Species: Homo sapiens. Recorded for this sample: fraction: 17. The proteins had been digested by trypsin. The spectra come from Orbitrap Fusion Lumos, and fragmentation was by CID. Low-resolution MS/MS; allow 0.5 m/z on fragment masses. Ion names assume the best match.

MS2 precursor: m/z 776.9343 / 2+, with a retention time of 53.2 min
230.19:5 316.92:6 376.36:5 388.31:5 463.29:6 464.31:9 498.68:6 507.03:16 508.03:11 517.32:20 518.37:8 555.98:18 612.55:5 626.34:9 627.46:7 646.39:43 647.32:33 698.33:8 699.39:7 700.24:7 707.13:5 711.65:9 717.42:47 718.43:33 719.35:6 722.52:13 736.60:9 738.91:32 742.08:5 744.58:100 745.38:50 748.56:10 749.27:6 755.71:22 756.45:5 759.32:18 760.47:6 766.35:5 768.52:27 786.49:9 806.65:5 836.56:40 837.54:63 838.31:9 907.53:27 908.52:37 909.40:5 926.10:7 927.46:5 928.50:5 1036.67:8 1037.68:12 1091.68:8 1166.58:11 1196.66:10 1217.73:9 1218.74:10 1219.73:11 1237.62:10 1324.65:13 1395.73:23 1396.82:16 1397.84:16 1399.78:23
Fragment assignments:
m/z 376.36: y(1)+
m/z 388.31: b(2)+
m/z 463.29: y(2)+
m/z 517.32: b(3)+
m/z 518.37: b(3)+ isotope
m/z 626.34: y(3)+
m/z 646.39: b(4)+
m/z 717.42: b(5)+
m/z 722.52: y(4)-NH3+
m/z 786.49: a(6)+
m/z 836.56: y(5)+
m/z 907.53: y(6)+
m/z 927.46: b(7)+
m/z 1036.67: y(7)+
m/z 1218.74: y(9)-H2O+
m/z 1219.73: y(9)-NH3+
Peptide candidates:
- (tmt)-SAEEAPLYSK(tmt) (high)
Mods: a TMT 6/10/11-plex tag on the N-terminus and a TMT 6/10/11-plex tag on K10
Formula: C64[13C]8H115N13[15N]2O22
Theoretical neutral mass: 1551.8550 Da
Cleavages seen: 7 of 9
Protein: Tyrosine-protein phosphatase non-receptor type 18 (PTPN18, Q99952)
Species: Homo sapiens